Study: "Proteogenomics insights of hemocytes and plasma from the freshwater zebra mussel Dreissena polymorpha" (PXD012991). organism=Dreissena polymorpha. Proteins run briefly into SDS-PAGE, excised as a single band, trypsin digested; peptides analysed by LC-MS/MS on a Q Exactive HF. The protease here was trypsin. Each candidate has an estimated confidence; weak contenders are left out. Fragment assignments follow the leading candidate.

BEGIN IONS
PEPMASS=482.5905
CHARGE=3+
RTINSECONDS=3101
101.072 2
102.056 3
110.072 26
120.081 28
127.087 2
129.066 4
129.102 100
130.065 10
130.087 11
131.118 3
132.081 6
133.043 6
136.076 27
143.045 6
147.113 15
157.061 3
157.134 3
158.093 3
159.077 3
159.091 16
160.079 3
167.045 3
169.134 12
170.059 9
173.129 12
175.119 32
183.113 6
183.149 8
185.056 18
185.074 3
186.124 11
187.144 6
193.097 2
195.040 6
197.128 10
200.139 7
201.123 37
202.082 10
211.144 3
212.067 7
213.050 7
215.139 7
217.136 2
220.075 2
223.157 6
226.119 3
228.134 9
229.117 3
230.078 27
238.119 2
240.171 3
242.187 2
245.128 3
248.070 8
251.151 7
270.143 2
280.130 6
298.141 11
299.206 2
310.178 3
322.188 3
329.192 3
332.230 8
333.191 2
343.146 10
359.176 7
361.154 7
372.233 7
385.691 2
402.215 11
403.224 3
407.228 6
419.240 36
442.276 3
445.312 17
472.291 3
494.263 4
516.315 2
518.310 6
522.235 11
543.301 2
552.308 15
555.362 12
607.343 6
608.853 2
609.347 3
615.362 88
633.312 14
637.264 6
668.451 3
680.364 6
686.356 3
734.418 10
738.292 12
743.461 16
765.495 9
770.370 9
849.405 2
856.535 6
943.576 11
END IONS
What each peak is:
* 175.119 = y(1)
* 322.188 = y(2)
* 419.240 = y(3)
* 518.310 = y(4)
* 615.362 = y(5)
* 743.461 = y(6)
* 372.233 = y(6)²⁺
* 856.535 = y(7)
* 943.576 = y(8)
* 472.291 = y(8)²⁺
* 552.308 = y(9)²⁺
* 608.853 = y(10)²⁺
* 230.078 = b(2)
* 158.093 = y(1)-NH3
* 402.215 = y(3)-NH3
* 543.301 = y(9)-H2O²⁺
* 212.067 = b(2)-H2O
* 213.050 = b(2)-NH3
* 202.082 = a(2)
* 343.146 = int. IC[Carbamidomethyl]S-H2O
* 361.154 = int. IC[Carbamidomethyl]S
* 120.081 = Imm-F
* 133.043 = Imm-C(cam)
Ranking: {"DNIC[Carbamidomethyl]SIKPVPFR": "99%"}
Formula: C64H104N18O18S | Monoisotopic mass: 1444.7497 Da | Error: +0.0 ppm | Share of listed intensity explained: 35% | Cleavages seen: 10 of 11 | Protein's organism: Dreissena polymorpha | Stretches of unproven order: D1-N2